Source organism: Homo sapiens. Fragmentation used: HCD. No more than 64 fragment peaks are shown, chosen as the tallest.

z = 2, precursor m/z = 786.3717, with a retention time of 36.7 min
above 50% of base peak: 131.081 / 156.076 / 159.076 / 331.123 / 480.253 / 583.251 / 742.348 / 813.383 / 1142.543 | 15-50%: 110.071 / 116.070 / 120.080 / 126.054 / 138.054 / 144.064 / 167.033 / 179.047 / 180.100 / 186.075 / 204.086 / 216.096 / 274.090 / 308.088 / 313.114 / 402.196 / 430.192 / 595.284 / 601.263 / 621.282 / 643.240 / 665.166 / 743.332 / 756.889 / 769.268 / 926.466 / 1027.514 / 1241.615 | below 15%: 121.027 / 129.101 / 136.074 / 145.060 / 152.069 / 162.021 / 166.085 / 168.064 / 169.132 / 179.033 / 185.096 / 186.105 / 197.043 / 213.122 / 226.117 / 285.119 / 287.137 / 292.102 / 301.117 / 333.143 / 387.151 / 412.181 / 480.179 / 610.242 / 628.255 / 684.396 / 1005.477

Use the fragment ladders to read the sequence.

The neutral mass of the precursor (m/z 786.3717, 2+) is 1570.729 Da.

y ions read from the C-terminal end; the starting point is water plus a proton (19.018):
y1 166.085: +147.067 = F
y ion 480.253: +314.168 = possibly K + W
y ion 595.284: +115.031 = D
y ion 742.348: +147.064 = F
y ion 813.383: +71.035 = A
y ion 926.466: +113.083 = L/I
y ion 1027.514: +101.048 = T
y ion 1142.543: +115.029 = D
y ion 1241.615: +99.072 = V
MH+ exceeds the last y ion by 330.12, corresponding to an unassigned stretch

In the b series, reading runs from the N-terminus and begins at a proton (1.007):
b2 159.076: +158.069 = possibly A + S, or G + T
b3 216.096: +57.020 = G
b4 331.123: +115.027 = D
b5 430.192: +99.069 = V

Putting the steps together: <158.069>GDVDTLAFD<314.168>F. This is not a full sequence. Read L as L or I.

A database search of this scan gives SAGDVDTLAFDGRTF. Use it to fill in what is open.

SA accounts for the 158.069 gap (calc. 158.069).
GRT accounts for the 314.168 gap (calc. 314.170).
The peptide's calculated mass is 1570.726 Da.

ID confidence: confident, 99%
Fragment annotation: 120.08 is F immonium, 131.08 is a2, 159.08 is b2, 166.09 is y1, 216.10 is b3, 313.11 is b4-18, 331.12 is b4, 387.15 is int(GDVD), 402.20 is a5, 412.18 is b5-18, 430.19 is b5, 480.25 is y4, 595.28 is y5, 628.26 is b7-18, 742.35 is y6, 813.38 is y7, 926.47 is y8, 1027.51 is y9, 1142.54 is y10, 1241.62 is y11